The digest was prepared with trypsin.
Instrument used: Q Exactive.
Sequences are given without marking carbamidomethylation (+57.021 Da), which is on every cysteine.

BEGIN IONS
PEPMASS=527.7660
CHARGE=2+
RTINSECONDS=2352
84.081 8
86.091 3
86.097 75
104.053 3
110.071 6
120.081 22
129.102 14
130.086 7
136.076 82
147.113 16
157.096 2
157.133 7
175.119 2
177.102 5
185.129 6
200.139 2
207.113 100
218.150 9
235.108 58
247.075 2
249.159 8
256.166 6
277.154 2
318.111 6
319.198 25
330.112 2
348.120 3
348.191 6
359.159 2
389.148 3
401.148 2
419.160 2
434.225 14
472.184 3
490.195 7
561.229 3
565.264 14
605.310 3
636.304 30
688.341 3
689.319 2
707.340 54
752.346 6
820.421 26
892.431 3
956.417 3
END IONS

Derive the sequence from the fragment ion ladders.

The neutral mass is 1053.517 Da for the 2+ precursor at m/z 527.7660.

y ions: C-terminus first, starting mass water plus a proton (19.018):
y1 147.113: +128.095 = K
y2 218.150: +71.037 = A
y3 319.198: +101.048 = T
y4 434.225: +115.027 = D
y5 565.264: +131.039 = M
y6 636.304: +71.040 = A
y7 707.340: +71.036 = A
y8 820.421: +113.081 = L/I
Whole peptide (MH+) minus the last y ion: 234.10 = a gap that could be A + Y, or F + S, or H + P

Stepping through the b ions from the N-terminus, beginning from a proton (1.007):
b2 235.108: +234.101 = a gap that could be A + Y, or F + S, or H + P
b3 348.191: +113.083 = L/I

These singly charged ions give only part of the sequence: <gap 234.101>LAAMDTAK. Leu and Ile weigh the same, so both are written L.

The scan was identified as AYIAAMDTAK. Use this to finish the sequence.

AY accounts for the 234.101 gap (calc. 234.100).
Whole peptide: calculated 1053.516 Da, measured 1053.517.

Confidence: 99%
Peak annotations: 207.113 a(2), 136.076 imm. Y, 86.097 imm. L/I, 235.108 b(2), 707.340 y(7), 636.304 y(6), 820.421 y(8), 319.198 y(3), 147.113 y(1), 129.102 y(1)-H2O, 434.225 y(4), 565.264 y(5), 218.150 y(2), 249.159 internal YI-CO, 84.081 imm. K-NH3, 130.086 y(1)-NH3, 157.133 internal IA-CO, 348.191 b(3), 185.129 internal IA, 256.166 internal IAA, 318.111 internal AMD, 389.148 internal AAMD, 348.120 internal MDT, 104.053 imm. M, 200.139 y(2)-H2O, 419.160 internal AMDT, 247.075 internal MD, 277.154 internal YI, 330.112 internal MDT-H2O